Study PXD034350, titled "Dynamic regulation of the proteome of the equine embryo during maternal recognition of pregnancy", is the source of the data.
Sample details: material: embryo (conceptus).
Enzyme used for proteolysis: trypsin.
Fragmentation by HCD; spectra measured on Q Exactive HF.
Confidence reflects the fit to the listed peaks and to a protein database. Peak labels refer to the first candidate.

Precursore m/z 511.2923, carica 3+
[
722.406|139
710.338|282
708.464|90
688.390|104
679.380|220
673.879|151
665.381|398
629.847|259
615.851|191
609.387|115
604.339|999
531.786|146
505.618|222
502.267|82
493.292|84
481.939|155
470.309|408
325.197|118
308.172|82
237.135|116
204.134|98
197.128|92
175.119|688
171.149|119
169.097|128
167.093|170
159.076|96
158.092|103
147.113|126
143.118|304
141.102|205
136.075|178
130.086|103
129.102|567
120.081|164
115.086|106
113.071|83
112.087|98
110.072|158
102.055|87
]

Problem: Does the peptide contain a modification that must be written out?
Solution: Yes, record carbamidomethylation on C6.

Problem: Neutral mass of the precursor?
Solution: In daltons, 1530.855, from (m/z − 1.00728) × 3.

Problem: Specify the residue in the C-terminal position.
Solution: R (arginine).

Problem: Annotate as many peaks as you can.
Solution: 175.119 (y1), 470.309 (y4), 604.339 (y11 2+), 169.097 (b2), 325.197 (b3), 493.292 (b5), 710.338 (b7), 531.786 (b10 2+), 629.847 (b12 2+), 679.380 (b13 2+), 158.092 (y1-NH3), 609.387 (y5-NH3), 673.879 (y12-NH3 2+), 722.406 (y13-NH3 2+), 308.172 (b3-NH3), 141.102 (a2), 505.618 (prec-NH3 3+), 197.128 (internal PV), 112.087 (R-NH3 immonium)

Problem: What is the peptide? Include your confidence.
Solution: APRPAC[+57.0215]GPVRPVVR
Estimated probability: 0.99
Also possible: none

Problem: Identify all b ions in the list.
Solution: b2, b3, b5, b7, b10, b12 and b13.

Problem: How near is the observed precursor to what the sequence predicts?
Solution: A theoretical m/z of 511.2928 puts the error at -1.0 ppm.